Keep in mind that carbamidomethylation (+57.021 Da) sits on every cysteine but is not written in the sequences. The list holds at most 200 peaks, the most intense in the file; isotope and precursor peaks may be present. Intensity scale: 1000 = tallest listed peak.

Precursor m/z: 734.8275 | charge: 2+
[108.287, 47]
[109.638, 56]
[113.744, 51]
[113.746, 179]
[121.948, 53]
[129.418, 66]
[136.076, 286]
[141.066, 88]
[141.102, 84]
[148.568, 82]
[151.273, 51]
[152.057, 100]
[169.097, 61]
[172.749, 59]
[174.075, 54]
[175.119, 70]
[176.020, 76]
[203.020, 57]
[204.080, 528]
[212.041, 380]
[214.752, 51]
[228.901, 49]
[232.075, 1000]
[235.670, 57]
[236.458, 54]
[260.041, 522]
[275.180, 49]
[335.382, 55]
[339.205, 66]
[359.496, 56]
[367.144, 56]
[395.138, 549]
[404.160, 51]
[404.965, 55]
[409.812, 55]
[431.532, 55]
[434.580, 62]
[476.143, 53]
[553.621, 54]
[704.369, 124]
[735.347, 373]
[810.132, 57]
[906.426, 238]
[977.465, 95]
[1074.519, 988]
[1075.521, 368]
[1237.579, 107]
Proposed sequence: unassigned
Measured neutral mass: 1467.640 Da

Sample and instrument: The peptides come from proteins digested with trypsin. Run on Q Exactive.